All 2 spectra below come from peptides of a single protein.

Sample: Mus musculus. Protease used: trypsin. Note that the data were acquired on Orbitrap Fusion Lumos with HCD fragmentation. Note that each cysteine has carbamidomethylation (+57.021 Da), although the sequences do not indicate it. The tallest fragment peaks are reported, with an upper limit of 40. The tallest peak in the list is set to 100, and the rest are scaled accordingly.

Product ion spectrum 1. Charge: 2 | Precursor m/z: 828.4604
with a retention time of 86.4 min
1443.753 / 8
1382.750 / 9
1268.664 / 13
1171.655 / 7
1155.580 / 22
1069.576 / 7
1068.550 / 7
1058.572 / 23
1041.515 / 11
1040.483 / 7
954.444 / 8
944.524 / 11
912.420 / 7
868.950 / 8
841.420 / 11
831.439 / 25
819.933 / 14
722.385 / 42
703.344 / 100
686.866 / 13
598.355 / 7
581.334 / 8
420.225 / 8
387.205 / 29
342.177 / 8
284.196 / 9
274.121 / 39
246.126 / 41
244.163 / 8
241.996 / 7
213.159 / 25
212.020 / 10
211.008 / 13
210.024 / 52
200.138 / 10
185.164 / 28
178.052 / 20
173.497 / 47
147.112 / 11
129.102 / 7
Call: LVASNLNLKPGECLK
Chance of being right: 0.99
Marked peaks:
- y1-H2O, 129.102
- y1, 147.112
- a2, 185.164
- b2, 213.159
- int CL-CO, 246.126
- int CL, 274.121
- b3, 284.196
- int NLN, 342.177
- y3, 420.225
- b6-NH3, 581.334
- b6, 598.355
- y12++, 686.866
- y6, 703.344
- y13++, 722.385
- y7, 831.439
- y8, 944.524
- y9, 1058.572
- y10, 1171.655
- y11-NH3, 1268.664
- y13, 1443.753

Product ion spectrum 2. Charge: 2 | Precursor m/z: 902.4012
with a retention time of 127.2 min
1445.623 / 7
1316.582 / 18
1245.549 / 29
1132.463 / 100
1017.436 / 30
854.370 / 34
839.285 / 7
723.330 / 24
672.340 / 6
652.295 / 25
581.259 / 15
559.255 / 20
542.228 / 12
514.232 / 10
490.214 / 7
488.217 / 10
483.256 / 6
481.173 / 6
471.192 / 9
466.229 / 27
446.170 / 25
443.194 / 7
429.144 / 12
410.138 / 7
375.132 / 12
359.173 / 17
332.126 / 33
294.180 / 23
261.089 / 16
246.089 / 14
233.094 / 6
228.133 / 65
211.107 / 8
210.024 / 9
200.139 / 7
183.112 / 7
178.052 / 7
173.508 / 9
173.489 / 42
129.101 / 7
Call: LNMEAIN[+0.9840]YMAADGDFK
Chance of being right: 0.99
Marked peaks:
- y1-H2O, 129.101
- a2, 200.139
- b2-NH3, 211.107
- b2, 228.133
- int ME-CO, 233.094
- int NM, 246.089
- int ME, 261.089
- y2, 294.180
- int MEA, 332.126
- b3, 359.173
- int NME, 375.132
- int N[+0.9840]YM, 410.138
- int NMEA, 446.170
- y4, 466.229
- b4-NH3, 471.192
- int N[+0.9840]YMA, 481.173
- b4, 488.217
- b5-NH3, 542.228
- b5, 559.255
- y5, 581.259
- y6, 652.295
- b6, 672.340
- y7, 723.330
- y8, 854.370
- y9, 1017.436
- y10, 1132.463
- y11, 1245.549
- y12, 1316.582
- y13, 1445.623

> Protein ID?
Galectin-1 (Lgals1, P16045).

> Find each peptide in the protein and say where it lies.
LVASNLNLKPGECLK (5-19), LNMEAINYMAADGDFK (113-128).

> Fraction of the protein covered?
They cover 31 of 135 residues (23%).